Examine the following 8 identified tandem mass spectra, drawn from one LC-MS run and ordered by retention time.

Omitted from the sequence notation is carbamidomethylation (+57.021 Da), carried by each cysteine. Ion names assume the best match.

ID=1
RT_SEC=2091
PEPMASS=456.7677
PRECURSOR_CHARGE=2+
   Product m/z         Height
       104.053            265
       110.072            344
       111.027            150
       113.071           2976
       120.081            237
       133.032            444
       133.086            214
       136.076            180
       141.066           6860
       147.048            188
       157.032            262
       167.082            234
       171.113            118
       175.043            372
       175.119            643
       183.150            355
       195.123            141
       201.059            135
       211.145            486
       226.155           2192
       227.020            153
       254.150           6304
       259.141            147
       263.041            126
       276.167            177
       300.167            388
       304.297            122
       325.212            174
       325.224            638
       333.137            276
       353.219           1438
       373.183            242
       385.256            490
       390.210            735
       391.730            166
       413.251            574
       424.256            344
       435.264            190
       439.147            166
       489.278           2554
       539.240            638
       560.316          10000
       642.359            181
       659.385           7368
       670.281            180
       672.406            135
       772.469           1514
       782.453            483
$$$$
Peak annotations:
m/z 113.071: a1
m/z 141.066: b1
m/z 171.113: internal-VA
m/z 175.119: y1
m/z 226.155: a2
m/z 254.150: b2
m/z 259.141: y2-NH3
m/z 276.167: y2
m/z 325.224: a3
m/z 353.219: b3
m/z 373.183: y3-NH3
m/z 390.210: y3
m/z 424.256: b4
m/z 489.278: y4
m/z 560.316: y5
m/z 642.359: y6-NH3
m/z 659.385: y6
m/z 772.469: y7
Candidate sequences:
1. (carb)-PLVAVNTR 99%

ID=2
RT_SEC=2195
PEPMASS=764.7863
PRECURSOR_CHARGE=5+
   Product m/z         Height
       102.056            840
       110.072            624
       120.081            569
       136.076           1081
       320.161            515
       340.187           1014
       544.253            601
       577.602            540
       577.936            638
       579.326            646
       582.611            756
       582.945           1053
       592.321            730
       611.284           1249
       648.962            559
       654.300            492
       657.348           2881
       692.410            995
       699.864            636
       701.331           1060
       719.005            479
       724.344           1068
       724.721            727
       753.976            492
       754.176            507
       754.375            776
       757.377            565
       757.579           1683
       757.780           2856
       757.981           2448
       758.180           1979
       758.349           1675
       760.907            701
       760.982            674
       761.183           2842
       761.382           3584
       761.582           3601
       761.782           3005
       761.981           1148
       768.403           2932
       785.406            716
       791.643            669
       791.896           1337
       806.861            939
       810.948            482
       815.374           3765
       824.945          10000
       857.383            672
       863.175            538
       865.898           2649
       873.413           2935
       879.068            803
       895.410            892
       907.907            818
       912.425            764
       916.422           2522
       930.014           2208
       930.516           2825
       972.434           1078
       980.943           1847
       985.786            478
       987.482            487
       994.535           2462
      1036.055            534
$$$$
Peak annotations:
m/z 102.056: Imm-E
m/z 110.072: Imm-H
m/z 120.081: Imm-F
m/z 340.187: internal-PLE
m/z 577.602: y15^3
m/z 577.936: y15^3 iso1
m/z 579.326: b6
m/z 611.284: y16^3
m/z 654.300: y17^3
m/z 657.348: y6
m/z 692.410: b7
m/z 701.331: y12^2
m/z 724.344: y19^3
m/z 758.349: y13^2
m/z 760.982: parent-H2O^5
m/z 761.183: parent-NH3^5
m/z 761.382: parent-NH3^5 iso1
m/z 761.582: parent-NH3^5 iso2
m/z 761.782: parent-NH3^5 iso3
m/z 768.403: b14^2
m/z 785.406: y7
m/z 806.861: y14-NH3^2
m/z 815.374: y14^2
m/z 824.945: b15^2
m/z 857.383: y15-NH3^2
m/z 865.898: y15^2
m/z 907.907: y16-NH3^2
m/z 916.422: y16^2
m/z 930.014: b17^2
m/z 930.516: b17^2 iso1
m/z 972.434: y17-NH3^2
m/z 980.943: y17^2
m/z 994.535: b18^2
m/z 1036.055: b19-H2O^2
Candidate sequences:
1. LLGSHALPAEQRDFLPLETTNNNNNHHQPGAWAR with an M+1 precursor 90%

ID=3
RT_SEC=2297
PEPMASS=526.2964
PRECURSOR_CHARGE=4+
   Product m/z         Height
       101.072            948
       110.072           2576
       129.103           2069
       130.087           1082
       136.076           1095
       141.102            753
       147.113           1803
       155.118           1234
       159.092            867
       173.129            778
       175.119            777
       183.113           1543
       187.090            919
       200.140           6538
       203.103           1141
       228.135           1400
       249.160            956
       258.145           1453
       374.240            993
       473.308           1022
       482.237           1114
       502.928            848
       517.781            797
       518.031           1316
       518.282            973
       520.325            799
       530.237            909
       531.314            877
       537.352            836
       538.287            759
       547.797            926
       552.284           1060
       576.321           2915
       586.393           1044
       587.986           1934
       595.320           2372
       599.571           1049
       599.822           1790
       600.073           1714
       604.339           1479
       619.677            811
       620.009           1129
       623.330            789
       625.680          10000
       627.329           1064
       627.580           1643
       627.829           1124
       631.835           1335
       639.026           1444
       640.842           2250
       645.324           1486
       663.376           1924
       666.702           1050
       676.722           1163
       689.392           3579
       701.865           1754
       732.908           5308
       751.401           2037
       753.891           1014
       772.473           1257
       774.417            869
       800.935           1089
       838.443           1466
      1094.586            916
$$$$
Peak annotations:
m/z 101.072: Imm-Q
m/z 110.072: Imm-H
m/z 129.103: y1-H2O
m/z 130.087: y1-NH3
m/z 147.113: y1
m/z 159.092: Imm-W
m/z 200.140: a2
m/z 228.135: b2
m/z 258.145: y2-NH3
m/z 374.240: y3
m/z 473.308: y4
m/z 502.928: y13^3
m/z 576.321: y10^2
m/z 586.393: y5
m/z 587.986: y15^3
m/z 625.680: y16^3
m/z 631.835: y11-H2O^2
m/z 640.842: y11^2
m/z 663.376: y17^3
m/z 753.891: y13^2
m/z 772.473: y6
Candidate sequences:
1. NLLRVPEEGQGHWLVVQK 99%

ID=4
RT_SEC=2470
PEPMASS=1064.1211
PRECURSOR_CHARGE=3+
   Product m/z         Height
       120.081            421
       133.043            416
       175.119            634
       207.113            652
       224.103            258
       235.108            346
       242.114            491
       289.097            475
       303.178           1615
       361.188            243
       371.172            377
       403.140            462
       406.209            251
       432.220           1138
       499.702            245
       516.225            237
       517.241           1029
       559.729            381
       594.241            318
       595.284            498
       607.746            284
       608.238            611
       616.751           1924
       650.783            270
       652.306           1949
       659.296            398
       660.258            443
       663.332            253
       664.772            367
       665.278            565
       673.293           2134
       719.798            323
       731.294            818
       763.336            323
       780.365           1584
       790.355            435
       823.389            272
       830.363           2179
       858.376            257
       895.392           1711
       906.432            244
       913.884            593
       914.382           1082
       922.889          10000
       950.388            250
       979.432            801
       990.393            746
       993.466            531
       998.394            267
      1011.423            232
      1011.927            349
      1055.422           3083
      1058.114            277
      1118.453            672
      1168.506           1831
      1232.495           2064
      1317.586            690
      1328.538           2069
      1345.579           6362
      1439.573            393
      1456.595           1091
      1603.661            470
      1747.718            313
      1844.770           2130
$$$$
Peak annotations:
m/z 120.081: Imm-F
m/z 133.043: Imm-C(cam)
m/z 175.119: y1
m/z 207.113: a2
m/z 224.103: internal-PGS-H2O
m/z 235.108: b2
m/z 242.114: internal-PGS
m/z 289.097: internal-CQ
m/z 303.178: y3
m/z 403.140: internal-CQN
m/z 432.220: y4
m/z 516.225: internal-CQNL
m/z 517.241: internal-PGSFQ
m/z 559.729: b10^2
m/z 595.284: y5
m/z 607.746: b11-H2O^2
m/z 608.238: b11-NH3^2
m/z 616.751: b11^2
m/z 652.306: y6
m/z 660.258: b6
m/z 664.772: y11^2
m/z 665.278: y11^2 iso1
m/z 673.293: b12^2
m/z 719.798: y12-H2O^2
m/z 731.294: b7
m/z 763.336: y7-NH3
m/z 780.365: y7
m/z 830.363: b8
m/z 858.376: b16-H2O^2
m/z 895.392: y8
m/z 913.884: y16-H2O^2
m/z 914.382: y16-NH3^2
m/z 922.889: y16^2
m/z 979.432: y17^2
m/z 990.393: b9
m/z 1011.423: b18^2
m/z 1011.927: b18^2 iso1
m/z 1055.422: y9
m/z 1058.114: parent-NH3^3
m/z 1118.453: b10
m/z 1168.506: y10
m/z 1232.495: b11
m/z 1317.586: a12
m/z 1328.538: y11
m/z 1345.579: b12
m/z 1439.573: y12-NH3
m/z 1456.595: y12
m/z 1603.661: y13
m/z 1747.718: y15
m/z 1844.770: y16
Candidate sequences:
1. SFCGAHAVCQNLPGSFQCLCDQGYEGAR with an M+1 precursor 90%

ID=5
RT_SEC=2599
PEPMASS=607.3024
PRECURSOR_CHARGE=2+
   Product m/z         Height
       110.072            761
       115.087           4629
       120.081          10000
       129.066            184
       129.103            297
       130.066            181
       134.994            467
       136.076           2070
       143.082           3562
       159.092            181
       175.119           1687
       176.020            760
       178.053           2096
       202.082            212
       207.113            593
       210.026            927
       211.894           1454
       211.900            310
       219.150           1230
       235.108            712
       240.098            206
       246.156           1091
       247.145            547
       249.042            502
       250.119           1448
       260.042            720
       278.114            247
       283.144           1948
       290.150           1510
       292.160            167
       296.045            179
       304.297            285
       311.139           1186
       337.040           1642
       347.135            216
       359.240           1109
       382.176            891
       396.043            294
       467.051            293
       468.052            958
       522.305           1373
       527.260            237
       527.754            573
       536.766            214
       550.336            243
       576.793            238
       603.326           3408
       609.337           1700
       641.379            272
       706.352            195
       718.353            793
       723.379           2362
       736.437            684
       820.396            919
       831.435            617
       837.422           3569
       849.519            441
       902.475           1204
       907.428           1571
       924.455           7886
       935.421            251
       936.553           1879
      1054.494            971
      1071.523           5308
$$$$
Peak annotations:
m/z 115.087: a1
m/z 120.081: Imm-F
m/z 136.076: Imm-Y
m/z 143.082: b1
m/z 175.119: y1
m/z 202.082: internal-SN
m/z 207.113: internal-FS-CO
m/z 235.108: internal-FS
m/z 246.156: y2
m/z 290.150: b2
m/z 359.240: y3
m/z 522.305: y4
m/z 527.260: y9-H2O^2
m/z 527.754: y9-NH3^2
m/z 609.337: y5
m/z 706.352: y6-NH3
m/z 723.379: y6
m/z 820.396: y7-NH3
m/z 837.422: y7
m/z 907.428: y8-NH3
m/z 924.455: y8
m/z 1054.494: y9-NH3
m/z 1071.523: y9
Candidate sequences:
1. (carb)-VFSNNSYLAR 99%
Likely interfering peptide: NYSLSVYLVR (2+), giving b2 278.114, y4 550.336, y6 736.437, y7 849.519, y8 936.553

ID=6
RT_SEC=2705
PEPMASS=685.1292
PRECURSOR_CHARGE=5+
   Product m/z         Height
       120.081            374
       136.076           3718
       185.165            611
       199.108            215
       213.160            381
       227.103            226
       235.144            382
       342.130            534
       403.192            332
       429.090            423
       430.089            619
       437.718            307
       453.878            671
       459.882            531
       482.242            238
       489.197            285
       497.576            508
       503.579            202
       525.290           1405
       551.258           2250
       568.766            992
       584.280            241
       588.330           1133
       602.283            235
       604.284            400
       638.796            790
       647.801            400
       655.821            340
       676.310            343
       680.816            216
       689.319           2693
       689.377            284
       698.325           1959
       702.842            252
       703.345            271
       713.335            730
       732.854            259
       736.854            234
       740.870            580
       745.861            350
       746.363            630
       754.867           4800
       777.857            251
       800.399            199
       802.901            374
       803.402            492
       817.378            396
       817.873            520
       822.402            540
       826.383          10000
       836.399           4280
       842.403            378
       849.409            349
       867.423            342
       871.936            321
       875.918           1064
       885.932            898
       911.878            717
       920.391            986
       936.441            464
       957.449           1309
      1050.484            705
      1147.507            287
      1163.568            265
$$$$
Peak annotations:
m/z 120.081: Imm-F
m/z 136.076: Imm-Y
m/z 199.108: internal-TP
m/z 227.103: internal-PE
m/z 342.130: internal-PED
m/z 403.192: b10^3
m/z 437.718: b7^2
m/z 489.197: internal-PEDF
m/z 503.579: b13^3
m/z 525.290: b4
m/z 551.258: y14^3
m/z 568.766: b9^2
m/z 584.280: y15^3
m/z 588.330: y5
m/z 602.283: internal-PEDFL
m/z 604.284: b10^2
m/z 638.796: b11-H2O^2
m/z 647.801: b11^2
m/z 655.821: y11^2
m/z 689.319: b12-H2O^2
m/z 689.377: y6
m/z 698.325: b12^2
m/z 713.335: y12^2
m/z 745.861: b13-H2O^2
m/z 746.363: b13-H2O^2 iso1
m/z 754.867: b13^2
m/z 777.857: y13^2
m/z 817.378: y14-H2O^2
m/z 817.873: y14-NH3^2
m/z 826.383: y14^2
m/z 836.399: b14^2
m/z 849.409: y7
m/z 875.918: y15^2
m/z 885.932: b15^2
m/z 936.441: y8
m/z 957.449: y16^2
m/z 1050.484: y9
m/z 1163.568: y10
Candidate sequences:
1. RRPDHPDFDASTLYVPEDFLNSCTPGMRK 99%

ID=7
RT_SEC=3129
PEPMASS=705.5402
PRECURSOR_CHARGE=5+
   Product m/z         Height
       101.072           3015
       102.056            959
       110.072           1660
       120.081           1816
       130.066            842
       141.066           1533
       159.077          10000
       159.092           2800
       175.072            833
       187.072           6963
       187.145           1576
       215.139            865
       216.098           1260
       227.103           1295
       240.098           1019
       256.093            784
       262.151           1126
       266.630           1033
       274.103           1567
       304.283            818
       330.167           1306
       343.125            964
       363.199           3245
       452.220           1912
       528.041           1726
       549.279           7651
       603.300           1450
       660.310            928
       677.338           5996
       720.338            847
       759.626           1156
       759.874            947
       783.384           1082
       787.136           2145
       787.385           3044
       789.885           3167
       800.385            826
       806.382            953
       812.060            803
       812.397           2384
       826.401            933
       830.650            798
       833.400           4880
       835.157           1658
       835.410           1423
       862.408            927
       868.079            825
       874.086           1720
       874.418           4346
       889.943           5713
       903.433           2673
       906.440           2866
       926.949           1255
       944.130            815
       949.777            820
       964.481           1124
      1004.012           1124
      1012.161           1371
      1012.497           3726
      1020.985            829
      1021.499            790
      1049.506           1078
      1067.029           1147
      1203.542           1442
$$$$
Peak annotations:
m/z 101.072: Imm-Q
m/z 102.056: Imm-E
m/z 110.072: Imm-H
m/z 120.081: Imm-F
m/z 159.077: a2
m/z 159.092: Imm-W
m/z 175.072: internal-SS
m/z 187.072: b2
m/z 216.098: internal-SQ
m/z 227.103: internal-PE
m/z 256.093: b3-H2O
m/z 262.151: y2
m/z 266.630: y4-NH3^2
m/z 274.103: b3
m/z 330.167: y5-H2O^2
m/z 343.125: b4-H2O
m/z 363.199: y3
m/z 452.220: y7^2
m/z 549.279: y4
m/z 660.310: y5-NH3
m/z 677.338: y5
m/z 720.338: y12^2
m/z 812.397: y14^2
m/z 874.086: b24^3
m/z 874.418: b24^3 iso1
m/z 906.440: b25^3
m/z 926.949: y16^2
m/z 944.130: y24^3
m/z 1012.161: y26^3
m/z 1012.497: y26^3 iso1
m/z 1203.542: y10
Candidate sequences:
1. DASSQGFLPHFQHFATQAIHVGQDPEQWTSR with an M+1 precursor 90%

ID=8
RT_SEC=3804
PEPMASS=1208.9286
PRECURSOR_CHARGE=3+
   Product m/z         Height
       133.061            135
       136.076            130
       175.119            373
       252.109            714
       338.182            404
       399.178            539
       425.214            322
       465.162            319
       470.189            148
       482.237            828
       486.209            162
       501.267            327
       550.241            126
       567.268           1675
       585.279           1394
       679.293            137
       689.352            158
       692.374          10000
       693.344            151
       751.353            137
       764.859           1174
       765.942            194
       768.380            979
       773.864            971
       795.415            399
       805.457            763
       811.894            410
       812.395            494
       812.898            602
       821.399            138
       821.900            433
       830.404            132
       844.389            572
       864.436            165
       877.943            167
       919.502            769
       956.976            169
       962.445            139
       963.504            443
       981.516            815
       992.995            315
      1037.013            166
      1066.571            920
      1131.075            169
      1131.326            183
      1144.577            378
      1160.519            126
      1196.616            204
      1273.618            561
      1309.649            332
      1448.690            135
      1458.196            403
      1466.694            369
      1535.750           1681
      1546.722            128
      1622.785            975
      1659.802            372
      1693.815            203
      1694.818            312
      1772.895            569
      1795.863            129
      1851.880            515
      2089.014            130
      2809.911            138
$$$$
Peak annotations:
m/z 136.076: Imm-Y
m/z 175.119: y1
m/z 252.109: b2
m/z 338.182: y2
m/z 399.178: b3
m/z 425.214: y3
m/z 465.162: internal-YEGD
m/z 470.189: internal-PENE
m/z 482.237: y4
m/z 486.209: b4
m/z 567.268: b5-H2O
m/z 585.279: b5
m/z 689.352: internal-PLSVYE
m/z 692.374: y6
m/z 764.859: b14-H2O^2
m/z 768.380: y13^2
m/z 773.864: b14^2
m/z 795.415: b7
m/z 805.457: y7
m/z 811.894: y14^2
m/z 812.395: y14^2 iso1
m/z 812.898: y14^2 iso2
m/z 821.399: b15-H2O^2
m/z 821.900: b15-H2O^2 iso1
m/z 830.404: b15^2
m/z 864.436: b8-H2O
m/z 877.943: b16-H2O^2
m/z 919.502: y8
m/z 956.976: b18-H2O^2
m/z 963.504: b9-H2O
m/z 981.516: b9
m/z 992.995: b19-NH3^2
m/z 1066.571: y9
m/z 1144.577: b10
m/z 1273.618: b11
m/z 1309.649: y11
m/z 1458.196: b27-NH3^2
m/z 1466.694: b27^2
m/z 1535.750: y13
m/z 1546.722: b14
m/z 1622.785: y14
m/z 1659.802: b15
m/z 1693.815: y15
m/z 1694.818: y15 iso1
m/z 1772.895: b16
m/z 1851.880: y17
m/z 2089.014: b20
Candidate sequences:
1. NHFSVPLSVYEGDTLLGTASPENEFNIPLGSYR with an M+1 precursor 90%

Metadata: The biological source of the sample is Homo sapiens. Sample conditions: strain: U2OS; material: cells; method: Q Exactive HF; fraction: F5. Protein digestion was performed with trypsin. The peptide ions were fragmented by HCD.